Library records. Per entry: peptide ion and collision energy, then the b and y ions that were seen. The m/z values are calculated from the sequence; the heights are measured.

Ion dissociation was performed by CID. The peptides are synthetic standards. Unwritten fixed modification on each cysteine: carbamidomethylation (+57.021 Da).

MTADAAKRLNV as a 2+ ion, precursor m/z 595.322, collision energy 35
232.129	4	y(2)
233.095	15	b(2)
304.133	2	b(3)
315.208	1	y(5)++
345.168	3	b(7)++
345.213	3	y(3)
350.727	2	y(6)++
386.245	28	y(7)++
419.159	25	b(4)
423.219	3	b(8)++
443.759	27	y(8)++
479.277	100	y(9)++
479.761	100	b(9)++
490.197	14	b(5)
501.314	50	y(4)
529.801	69	y(10)++
536.782	90	b(10)++
561.234	9	b(6)
629.409	46	y(5)
689.329	2	b(7)
700.446	58	y(6)
771.484	68	y(7)
845.430	12	b(8)
886.510	28	y(8)
957.548	34	y(9)
958.514	22	b(9)
1058.595	8	y(10)
1072.557	1	b(10)

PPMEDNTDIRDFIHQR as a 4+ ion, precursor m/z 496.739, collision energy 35
147.417	1	y(3)+++
175.119	1	y(1)
185.112	1	y(4)+++
195.113	1	b(2)
220.622	5	y(3)++
234.134	1	y(5)+++
272.477	1	y(6)+++
277.164	1	y(4)++
303.178	4	y(2)
326.153	1	b(3)
350.698	9	y(5)++
362.205	100	y(8)+++
400.548	1	y(9)+++
408.212	1	y(6)++
440.236	10	y(3)
455.196	2	b(4)
542.804	8	y(8)++
553.320	2	y(4)
553.601	2	y(13)+++
570.223	3	b(5)
585.266	1	b(10)++
600.318	5	y(9)++
629.632	15	y(15)+++
642.780	7	b(11)++
684.266	1	b(6)
700.389	1	y(5)
707.863	1	y(11)++
716.314	7	b(12)++
765.376	2	y(12)++
785.313	1	b(7)
815.416	1	y(6)
829.898	1	y(13)++
841.386	1	b(14)++
900.340	15	b(8)
905.415	1	b(15)++
1431.621	1	b(12)

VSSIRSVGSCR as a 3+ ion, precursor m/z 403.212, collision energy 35
175.119	1	y(1)
187.108	13	b(2)
240.105	4	y(4)++
272.166	2	b(5)++
274.140	1	b(3)
289.639	1	y(5)++
315.682	1	b(6)++
333.155	3	y(6)++
335.150	19	y(2)
365.216	16	b(7)++
393.727	10	b(8)++
411.206	3	y(7)++
422.182	2	y(3)
437.243	1	b(9)++
467.748	13	y(8)++
479.203	18	y(4)
511.264	87	y(9)++
517.258	1	b(10)++
543.325	1	b(5)
554.780	100	y(10)++
578.271	1	y(5)
630.357	2	b(6)
665.304	1	y(6)
729.425	1	b(7)
821.405	1	y(7)
934.489	1	y(8)

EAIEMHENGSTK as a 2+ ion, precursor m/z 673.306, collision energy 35
201.087	4	b(2)
248.160	5	y(2)
314.171	4	b(3)
335.193	1	y(3)
356.160	1	b(6)++
386.683	8	y(7)++
392.214	14	y(4)
443.214	11	b(4)
452.203	14	y(8)++
506.214	31	b(9)++
506.257	31	y(5)
516.724	11	y(9)++
549.730	5	b(10)++
573.266	76	y(10)++
574.254	13	b(5)
600.253	2	b(11)++
608.785	43	y(11)++
635.299	54	y(6)
711.313	24	b(6)
772.358	100	y(7)
840.356	19	b(7)
903.399	71	y(8)
954.399	8	b(8)
1011.420	4	b(9)
1032.442	48	y(9)
1098.452	10	b(10)
1145.526	10	y(10)
1199.500	9	b(11)
1216.563	2	y(11)

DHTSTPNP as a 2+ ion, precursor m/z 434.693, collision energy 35
221.090	1	b(4)++
230.114	1	y(2)
253.093	1	b(2)
320.140	1	b(6)++
327.166	20	y(3)
354.141	3	b(3)
377.162	15	b(7)++
377.180	15	y(7)++
428.214	5	y(4)
441.173	1	b(4)
515.246	1	y(5)
542.221	21	b(5)
616.294	1	y(6)
639.273	3	b(6)
753.316	100	b(7)
753.353	100	y(7)

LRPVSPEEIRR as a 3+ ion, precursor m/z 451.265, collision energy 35
166.114	1	y(2)++
175.119	14	y(1)
184.126	1	b(3)++
222.656	25	y(3)++
270.192	15	b(2)
277.176	2	b(5)++
287.177	17	y(4)++
325.703	2	b(6)++
331.220	2	y(2)
351.698	3	y(5)++
367.245	1	b(3)
390.224	2	b(7)++
400.225	9	y(6)++
443.741	7	y(7)++
444.304	6	y(3)
454.745	1	b(8)++
466.314	4	b(4)
493.275	3	y(8)++
511.287	1	b(9)++
541.801	100	y(9)++
553.346	15	b(5)
573.347	3	y(4)
589.338	21	b(10)++
650.398	1	b(6)
702.389	1	y(5)
779.441	9	b(7)
799.442	1	y(6)
886.474	1	y(7)
908.484	12	b(8)
1021.568	1	b(9)
1082.595	1	y(9)

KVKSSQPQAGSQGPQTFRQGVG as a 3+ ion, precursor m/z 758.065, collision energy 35
222.152	1	b(4)++
228.171	1	b(2)
232.129	1	y(3)
265.668	1	b(5)++
332.182	1	y(6)++
356.266	5	b(3)
360.188	3	y(4)
378.224	2	b(7)++
442.253	6	b(8)++
443.298	4	b(4)
477.772	13	b(9)++
495.262	14	y(9)++
506.283	6	b(10)++
516.289	32	y(5)
523.773	7	y(10)++
530.330	7	b(5)
549.799	10	b(11)++
587.802	8	y(11)++
613.828	41	b(12)++
631.318	5	y(12)++
642.339	30	b(13)++
658.388	57	b(6)
659.829	24	y(13)++
663.357	31	y(6)
690.865	9	b(14)++
695.347	12	y(14)++
759.376	1	y(15)++
764.405	29	y(7)
805.418	12	b(16)++
807.903	100	y(16)++
878.952	30	b(17)++
883.500	14	b(8)
892.464	6	y(8)
915.448	3	y(18)++
954.537	16	b(9)
957.003	33	b(18)++
958.964	9	y(19)++
989.516	48	y(9)
1011.558	10	b(10)
1021.032	11	b(19)++
1023.012	18	y(20)++
1046.538	63	y(10)
1049.543	32	b(20)++
1072.546	19	y(21)++
1098.590	12	b(11)
1174.596	8	y(11)
1226.649	14	b(12)
1261.628	4	y(12)
1283.670	12	b(13)
1318.650	10	y(13)
1380.723	1	b(14)
1389.687	6	y(14)
1508.782	1	b(15)
1517.745	1	y(15)
1614.798	1	y(16)

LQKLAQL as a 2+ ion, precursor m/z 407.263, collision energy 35
132.102	5	y(1)
242.150	47	b(2)
242.168	47	b(4)++
260.160	6	y(2)
277.687	1	b(5)++
286.692	1	y(5)++
331.198	4	y(3)
341.716	31	b(6)++
350.721	6	y(6)++
370.245	5	b(3)
444.282	6	y(4)
483.329	5	b(4)
554.366	13	b(5)
572.377	100	y(5)
682.425	19	b(6)
700.435	16	y(6)